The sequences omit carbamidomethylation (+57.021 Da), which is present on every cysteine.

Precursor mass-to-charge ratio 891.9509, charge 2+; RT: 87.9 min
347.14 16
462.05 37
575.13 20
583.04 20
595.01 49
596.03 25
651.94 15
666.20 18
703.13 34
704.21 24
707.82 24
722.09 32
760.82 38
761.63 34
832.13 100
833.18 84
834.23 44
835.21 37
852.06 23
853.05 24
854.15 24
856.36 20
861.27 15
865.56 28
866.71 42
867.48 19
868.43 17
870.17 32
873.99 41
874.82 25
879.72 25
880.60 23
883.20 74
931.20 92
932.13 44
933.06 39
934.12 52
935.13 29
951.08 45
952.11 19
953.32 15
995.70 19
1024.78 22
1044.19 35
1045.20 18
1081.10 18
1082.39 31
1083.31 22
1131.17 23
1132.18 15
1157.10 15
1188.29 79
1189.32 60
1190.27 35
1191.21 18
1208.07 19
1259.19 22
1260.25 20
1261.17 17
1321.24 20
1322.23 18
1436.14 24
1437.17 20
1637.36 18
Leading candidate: DFFNAGSLVEQLDSIK
ID confidence: secure, 99%
Elemental formula: C80H123N19O27; Matched intensity: 46%; Cleavages seen: 11 of 15; Residues the ladder does not order: D1-F2, F3-N4, S14-K16
Assigned peaks: 347.14 -> y3, 462.05 -> y4, 575.13 -> y5, 703.13 -> y6, 832.13 -> y7, 931.20 -> y8, 1044.19 -> y9, 1131.17 -> y10, 1188.29 -> y11, 1259.19 -> y12, 760.82 -> y14²⁺, 595.01 -> b5, 651.94 -> b6, 852.06 -> b8, 951.08 -> b9, 1208.07 -> b11, 1321.24 -> b12, 722.09 -> b7-NH3, 596.03 -> b5+i, 932.13 -> y8+i, 952.11 -> b9+i, 1045.20 -> y9+i, 1132.18 -> y10+i, 1189.32 -> y11+i, 1260.25 -> y12+i, 1322.23 -> b12+i

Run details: The protease here was trypsin. The fragments were produced by CID. Fragment m/z values are accurate only to about 0.5.